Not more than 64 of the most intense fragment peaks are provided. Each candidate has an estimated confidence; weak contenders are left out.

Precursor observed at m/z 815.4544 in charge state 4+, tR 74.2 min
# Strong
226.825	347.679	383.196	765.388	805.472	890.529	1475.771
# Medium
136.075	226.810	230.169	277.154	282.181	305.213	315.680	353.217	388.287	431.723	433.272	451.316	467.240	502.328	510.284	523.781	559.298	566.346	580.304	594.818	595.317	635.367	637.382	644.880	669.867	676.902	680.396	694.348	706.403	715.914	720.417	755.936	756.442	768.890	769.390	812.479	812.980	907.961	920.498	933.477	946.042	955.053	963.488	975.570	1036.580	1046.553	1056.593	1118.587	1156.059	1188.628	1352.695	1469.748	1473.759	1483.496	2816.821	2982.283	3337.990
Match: (tmtpro)-AGM(ox)NAPAIAAYQGVLASK(tmtpro)DPAADK(tmtpro)
Match confidence: high, 99%
Also possible: -
Modified residues: a TMTpro tag on the N-terminus, oxidation on M3, a TMTpro tag on K18 and a TMTpro tag on K24
Formula: C125[13C]21H239N31[15N]6O43S
Calculated mass: 3257.7900 Da
Precursor mass error: -0.5 ppm
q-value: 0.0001
Organism: Bdellovibrio bacteriovorus
Neutral mass: 3257.788 Da
Order not fixed by the main ion series: A1-G2, P6-A7, Y11-Q12, G13-V14, P20-A21
Assignments: 765.388 = b5+ | 805.472 = y5+ | 890.529 = y12++ | 812.980 = y10++ 13C | 756.442 = y9++ 13C | 933.477 = b7+ | 812.479 = y10++ | 451.316 = y1+ | 720.417 = y8++ | 755.936 = y9++ | 353.217 = internal-APAI | 676.902 = y7++ | 706.403 = internal-ASK(tmtpro)D | 136.075 = imm. Y | 946.042 = y13-NH3++ | 694.348 = b4+ | 637.382 = y3+ | 1046.553 = b8+ | 305.213 = cleaved tag | 580.304 = b3+ | 1188.628 = b10+ | 566.346 = y2+ | 282.181 = internal-PAI | 920.498 = y6+ | 433.272 = b2+ | 635.367 = internal-SK(tmtpro)D

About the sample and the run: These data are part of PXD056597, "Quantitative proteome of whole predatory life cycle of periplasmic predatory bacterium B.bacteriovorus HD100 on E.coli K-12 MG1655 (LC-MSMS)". Sample organism: Bdellovibrio bacteriovorus HD100. Experimental condition: strain: HD100 and K-12 MG1655; material: cell pellet; genotype: wild type; medium: Ca/HEPES buffer. Digestion protease: trypsin. The peptides were measured on Orbitrap Fusion Lumos.